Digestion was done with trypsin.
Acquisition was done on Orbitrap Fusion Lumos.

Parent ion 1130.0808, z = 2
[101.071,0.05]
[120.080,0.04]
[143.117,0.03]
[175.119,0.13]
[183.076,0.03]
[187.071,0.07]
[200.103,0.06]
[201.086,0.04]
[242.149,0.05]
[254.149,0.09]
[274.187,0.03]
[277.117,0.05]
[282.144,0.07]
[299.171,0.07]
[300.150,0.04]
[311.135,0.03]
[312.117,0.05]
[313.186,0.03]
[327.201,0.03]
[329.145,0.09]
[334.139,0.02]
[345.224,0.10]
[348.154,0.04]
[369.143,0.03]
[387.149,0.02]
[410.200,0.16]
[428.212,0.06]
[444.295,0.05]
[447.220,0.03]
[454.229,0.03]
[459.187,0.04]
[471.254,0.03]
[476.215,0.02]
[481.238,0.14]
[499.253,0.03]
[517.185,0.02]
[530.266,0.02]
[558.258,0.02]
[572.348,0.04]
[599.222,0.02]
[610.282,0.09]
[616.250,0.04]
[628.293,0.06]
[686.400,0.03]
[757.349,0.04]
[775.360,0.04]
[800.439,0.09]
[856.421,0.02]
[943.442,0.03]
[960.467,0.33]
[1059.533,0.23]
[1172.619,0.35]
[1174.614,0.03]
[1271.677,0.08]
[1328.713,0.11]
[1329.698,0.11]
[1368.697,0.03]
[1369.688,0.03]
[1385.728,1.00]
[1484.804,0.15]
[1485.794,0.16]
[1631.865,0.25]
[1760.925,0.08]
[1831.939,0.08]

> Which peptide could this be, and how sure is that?
EGIQAEFVGGVLVC(cam)NNQVAVR
Confidence in the match: 99%
Other possibilities: none

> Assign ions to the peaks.
1385.728 -> y13, 1172.619 -> y10, 960.467 -> y8, 1631.865 -> y15, 1059.533 -> y9, 1485.794 -> y14+i, 410.200 -> b4-H2O, 1484.804 -> y14, 481.238 -> b5-H2O, 175.119 -> y1, 1328.713 -> y12, 345.224 -> y3, 329.145 -> int. QAE, 800.439 -> y7, 610.282 -> b6-H2O, 1831.939 -> y17, 1760.925 -> y16, 1271.677 -> y11, 282.144 -> b3-H2O, 299.171 -> int. GIQ, 187.071 -> b2, 428.212 -> b4, 200.103 -> int. QA, 628.293 -> b6, 444.295 -> y4, 101.071 -> immonium Q, 242.149 -> int. IQ, 277.117 -> int. EF, 572.348 -> y5, 757.349 -> b7-H2O, 300.150 -> b3, 348.154 -> int. AEF, 775.360 -> b7, 120.080 -> immonium F, 201.086 -> int. AE, 686.400 -> y6, 274.187 -> y2, 311.135 -> int. QAE-H2O, 313.186 -> int. IQA, 471.254 -> a5, 499.253 -> b5, 1368.697 -> y13-NH3, 943.442 -> y8-NH3, 183.076 -> int. AE-H2O, 327.201 -> int. GGVL, 447.220 -> int. AEFV, 517.185 -> int. C(cam)NNQ, 476.215 -> int. QAEF, 856.421 -> b8-H2O

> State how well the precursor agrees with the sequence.
theoretical_mz=1130.0812; error=-0.3 ppm.

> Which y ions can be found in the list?
y1, y2, y3, y4, y5, y6, y7, y8, y9, y10, y11, y12, y13, y14, y15, y16 and y17.